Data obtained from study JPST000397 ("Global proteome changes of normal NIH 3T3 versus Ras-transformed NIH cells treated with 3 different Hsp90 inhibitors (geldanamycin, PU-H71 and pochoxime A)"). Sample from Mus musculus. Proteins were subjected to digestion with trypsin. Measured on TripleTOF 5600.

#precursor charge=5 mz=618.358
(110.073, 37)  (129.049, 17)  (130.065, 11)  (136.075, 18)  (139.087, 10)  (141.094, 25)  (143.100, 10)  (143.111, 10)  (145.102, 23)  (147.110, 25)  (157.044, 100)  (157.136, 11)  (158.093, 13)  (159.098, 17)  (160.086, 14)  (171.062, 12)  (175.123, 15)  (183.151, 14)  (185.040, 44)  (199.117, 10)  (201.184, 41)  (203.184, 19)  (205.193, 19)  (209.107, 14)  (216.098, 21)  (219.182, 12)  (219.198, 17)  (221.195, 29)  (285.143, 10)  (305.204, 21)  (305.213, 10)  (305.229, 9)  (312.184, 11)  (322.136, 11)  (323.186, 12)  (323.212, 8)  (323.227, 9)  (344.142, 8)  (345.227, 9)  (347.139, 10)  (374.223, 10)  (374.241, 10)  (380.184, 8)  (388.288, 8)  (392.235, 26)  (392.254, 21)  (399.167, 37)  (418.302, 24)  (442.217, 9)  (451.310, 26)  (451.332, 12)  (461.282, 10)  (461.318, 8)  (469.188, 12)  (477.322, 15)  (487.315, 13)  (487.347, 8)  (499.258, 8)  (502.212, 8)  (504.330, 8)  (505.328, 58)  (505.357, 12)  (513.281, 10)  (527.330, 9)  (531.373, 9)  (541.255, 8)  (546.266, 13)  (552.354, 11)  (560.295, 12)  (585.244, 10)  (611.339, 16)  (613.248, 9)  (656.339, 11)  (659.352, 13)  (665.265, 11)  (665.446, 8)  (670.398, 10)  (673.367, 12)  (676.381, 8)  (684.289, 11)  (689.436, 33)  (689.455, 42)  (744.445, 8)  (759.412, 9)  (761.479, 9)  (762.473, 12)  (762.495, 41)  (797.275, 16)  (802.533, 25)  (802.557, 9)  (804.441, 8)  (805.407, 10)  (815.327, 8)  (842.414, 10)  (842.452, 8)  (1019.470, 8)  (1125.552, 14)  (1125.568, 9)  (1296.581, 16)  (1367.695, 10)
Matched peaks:
y1 +K[+304.2054] 451.310
y3 +LT 665.446
y4 +P 762.495
b2 +[+304.2054]-SI 505.328
b4 +LA 689.455
b5 +L 802.533
b2-H2O 487.315
immonium Y 136.075
cleaved tag 305.213
Peptide candidates:
1. [+304.2054]-SILALVDGQPWDMYK[+304.2054]PLTK[+304.2054] [strong]
Modifications: an iTRAQ 8-plex tag on the N-terminus, an iTRAQ 8-plex tag on K15 and an iTRAQ 8-plex tag on K19
Elemental formula: C122[13C]21H231N32[15N]3O37S
Explained intensity: 15%
Bond coverage: 6 of 18
Protein: Large ribosomal subunit protein mL39 (Mrpl39, Q9JKF7)
Location: 100-118
Neutral mass: 3086.754 Da